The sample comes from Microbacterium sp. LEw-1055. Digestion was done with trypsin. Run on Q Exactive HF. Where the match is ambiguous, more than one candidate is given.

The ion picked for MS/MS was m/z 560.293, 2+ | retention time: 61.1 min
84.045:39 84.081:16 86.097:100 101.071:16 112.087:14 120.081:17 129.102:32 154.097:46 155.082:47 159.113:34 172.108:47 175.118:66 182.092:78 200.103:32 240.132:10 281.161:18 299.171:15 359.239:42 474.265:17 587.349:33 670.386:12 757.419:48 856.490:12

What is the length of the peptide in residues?
10 amino acid residues.

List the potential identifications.
QAVSM[+15.9949]IDAIR
P(correct): 0.99

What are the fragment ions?
175.118 (y1) | 359.239 (y3) | 474.265 (y4) | 587.349 (y5) | 200.103 (b2) | 299.171 (b3) | 670.386 (y6-64) | 757.419 (y7-64) | 856.490 (y8-64) | 182.092 (b2-18) | 281.161 (b3-18) | 101.071 (a1) | 172.108 (a2) | 84.045 (imm(Q-17)) | 86.097 (imm(L/I)) | 112.087 (imm(R-17))

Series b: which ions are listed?
b2 and b3.

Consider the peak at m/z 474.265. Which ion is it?
That's y4 at m/z 474.265, in other words the last 4 residues (DAIR), charge 1+.

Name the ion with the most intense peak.
At m/z 86.097: imm(L/I), corresponding to the immonium ion of leucine or isoleucine.